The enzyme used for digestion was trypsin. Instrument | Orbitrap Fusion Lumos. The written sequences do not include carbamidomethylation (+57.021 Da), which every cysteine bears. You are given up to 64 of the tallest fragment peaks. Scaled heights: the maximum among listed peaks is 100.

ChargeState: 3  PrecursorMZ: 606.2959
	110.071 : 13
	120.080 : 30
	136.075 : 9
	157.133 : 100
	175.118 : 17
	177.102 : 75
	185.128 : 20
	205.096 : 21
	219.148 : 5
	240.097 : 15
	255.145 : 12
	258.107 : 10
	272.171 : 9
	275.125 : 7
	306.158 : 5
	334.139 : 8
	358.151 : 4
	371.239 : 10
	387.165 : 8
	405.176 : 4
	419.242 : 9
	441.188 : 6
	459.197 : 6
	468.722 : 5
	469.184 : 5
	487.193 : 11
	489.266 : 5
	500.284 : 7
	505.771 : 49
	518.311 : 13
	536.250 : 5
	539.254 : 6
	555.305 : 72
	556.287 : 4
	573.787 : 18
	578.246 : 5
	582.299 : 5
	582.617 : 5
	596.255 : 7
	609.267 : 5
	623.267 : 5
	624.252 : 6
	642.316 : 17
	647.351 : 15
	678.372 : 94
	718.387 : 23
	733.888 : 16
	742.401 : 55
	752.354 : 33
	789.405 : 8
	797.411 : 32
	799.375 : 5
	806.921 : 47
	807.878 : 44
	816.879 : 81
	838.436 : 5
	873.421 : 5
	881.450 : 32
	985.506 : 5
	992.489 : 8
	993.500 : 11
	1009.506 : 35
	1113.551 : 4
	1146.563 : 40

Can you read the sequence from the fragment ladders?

The precursor ion (m/z 606.2959, charge 3+) has a neutral mass of 1815.866 Da.

y-ion ladder, read starting at the C-terminus, from H2O plus a proton (19.018):
y1 175.118: +156.100 = R
y2 306.158: +131.040 = M
y3 419.242: +113.084 = L/I
y4 518.311: +99.069 = V
y5 647.351: +129.040 = E
y6 718.387: +71.036 = A
y7 881.450: +163.063 = Y
y8 1009.506: +128.056 = Q
y9 1146.563: +137.057 = H
How far from the last y ion to MH+? 670.31 = an unresolved gap

The steps fix [670.31 Da]HQYAEVLMR, where a mass stands for residues that they leave open. Leu and Ile weigh the same, so both are written L.

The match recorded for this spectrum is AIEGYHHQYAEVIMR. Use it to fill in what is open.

AIEGYH weighs 670.307, for the gap of 670.31.
Calculated mass 1815.873 Da; observed 1815.866 Da.

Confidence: 99%
Identified fragments:
157.133	a2
816.879	y13²⁺
807.878	y13-H2O²⁺
1146.563	y9
1009.506	y8
752.354	y12²⁺
881.450	y7
718.387	y6
185.128	b2
573.787	y9²⁺
175.118	y1
642.316	y10²⁺
647.351	y5
518.311	y4
110.071	imm. H
487.193	internal EGYH
419.242	y3
136.075	imm. Y
992.489	y8-NH3
275.125	internal HH
582.617	y14³⁺
306.158	y2
873.421	y14²⁺
468.722	b8²⁺
358.151	internal GYH